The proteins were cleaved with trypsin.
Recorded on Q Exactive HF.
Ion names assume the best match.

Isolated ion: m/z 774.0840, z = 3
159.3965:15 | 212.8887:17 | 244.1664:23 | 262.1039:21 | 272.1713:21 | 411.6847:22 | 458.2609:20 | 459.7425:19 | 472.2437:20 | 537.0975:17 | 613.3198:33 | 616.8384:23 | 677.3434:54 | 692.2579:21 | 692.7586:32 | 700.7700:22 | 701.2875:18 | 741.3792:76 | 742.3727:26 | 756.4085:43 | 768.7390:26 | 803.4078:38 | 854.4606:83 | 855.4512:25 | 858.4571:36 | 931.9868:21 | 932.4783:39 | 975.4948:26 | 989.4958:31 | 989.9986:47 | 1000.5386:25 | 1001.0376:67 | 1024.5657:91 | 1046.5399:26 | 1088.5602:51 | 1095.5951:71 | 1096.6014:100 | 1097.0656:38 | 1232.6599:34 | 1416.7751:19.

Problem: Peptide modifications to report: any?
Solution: No, none to report.

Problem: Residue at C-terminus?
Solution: It is arginine (R).

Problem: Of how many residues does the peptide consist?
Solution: Number of residues: 21.

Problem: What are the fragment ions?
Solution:
272.17  y2
741.38  y6
854.46  y7
1024.57  y9
1095.60  y10
1232.66  y11
616.84  y11(2+)
1416.78  y13
858.46  y16(2+)
931.99  y17(2+)
989.50  y18(2+)
458.26  b4
975.49  b9
1088.56  b10
613.32  b11(2+)
677.34  b13(2+)
990.00  y18(2+) 13C

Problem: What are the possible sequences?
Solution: KTIDFNGQALHAGILGFQHPR (99%)

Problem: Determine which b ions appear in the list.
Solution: b4, b9, b10, b11 and b13.

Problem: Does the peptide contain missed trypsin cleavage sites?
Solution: Uncut after K1; total 1.

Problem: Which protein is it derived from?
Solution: Pseudouridine synthase (BATR1942_05525, A0ABM5LW04), residues 257 to 277.